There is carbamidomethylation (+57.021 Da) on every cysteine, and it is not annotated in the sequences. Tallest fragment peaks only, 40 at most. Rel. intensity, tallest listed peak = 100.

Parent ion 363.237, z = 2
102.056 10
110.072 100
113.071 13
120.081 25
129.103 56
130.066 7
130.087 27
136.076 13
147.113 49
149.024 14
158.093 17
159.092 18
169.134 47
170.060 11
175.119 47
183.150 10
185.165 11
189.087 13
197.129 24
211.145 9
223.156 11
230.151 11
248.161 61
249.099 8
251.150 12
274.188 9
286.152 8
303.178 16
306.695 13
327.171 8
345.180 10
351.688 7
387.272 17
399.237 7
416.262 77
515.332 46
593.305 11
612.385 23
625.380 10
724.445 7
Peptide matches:
1. LPVLGAR - 0.99
Molecular formula: C33H60N10O8
Monoisotopic mass: 724.4596 Da
Explained intensity: 31%
Cleavages seen: 5 of 6
Protein: Acetyl-CoA carboxylase (NCU08535, Q7SBL5)
Neutral mass: 724.459 Da
Order not fixed by the main ion series: G5-A6
Marked peaks: 158.093 is y1-NH3+; 175.119 is y1+; 183.150 is a2+; 211.145 is b2+; 286.152 is y3-NH3+; 303.178 is y3+; 306.695 is y6++; 399.237 is y4-NH3+; 416.262 is y4+; 515.332 is y5+; 612.385 is y6+

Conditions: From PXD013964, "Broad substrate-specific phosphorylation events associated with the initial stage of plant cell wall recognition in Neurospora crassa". The sample was sourced from Neurospora crassa. Sample details: strain: FGSC 2489; genotype: wild type; medium: Vogel's salts, pre-grown on 2% sucrose; treatment: D-galacturonic acid + L-rhamnose; dose: 1 mM each; time: 2 minute. Proteins were digested with trypsin. Data acquired on Q Exactive.